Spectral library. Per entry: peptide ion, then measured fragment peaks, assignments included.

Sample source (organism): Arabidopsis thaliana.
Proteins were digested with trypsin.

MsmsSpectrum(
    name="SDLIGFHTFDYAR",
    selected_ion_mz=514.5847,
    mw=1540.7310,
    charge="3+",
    msms=[(157.060, 29), (175.071, 25, "a2"), (175.119, 20, "y1"), (177.102, 9), (199.180, 18), (201.123, 8), (203.066, 28, "b2"), (239.113, 7, "internal HT"), (270.145, 7), (285.133, 10, "internal FH"), (316.149, 19, "b3"), (324.145, 14), (342.155, 17, "internal GFH"), (383.227, 9), (409.218, 39, "y3"), (446.208, 48, "y7-H2O^2"), (455.213, 64, "y7^2"), (463.780, 15), (464.282, 26), (519.740, 9, "y8-H2O^2"), (524.244, 13, "y4"), (528.746, 8, "y8^2"), (530.732, 6), (539.740, 10), (548.253, 30, "y9-H2O^2"), (557.258, 67, "y9^2"), (604.792, 19, "y10-H2O^2"), (613.800, 58, "y10^2"), (661.338, 7, "y11-H2O^2"), (670.341, 23, "y11^2"), (671.313, 46, "y5"), (703.387, 6), (718.387, 7), (751.408, 6), (754.343, 7, "y6-H2O"), (772.359, 100, "y6"), (782.347, 10), (891.414, 6, "y7-H2O"), (909.419, 39, "y7"), (1113.507, 34, "y9")]
)
Posterior probability: 99%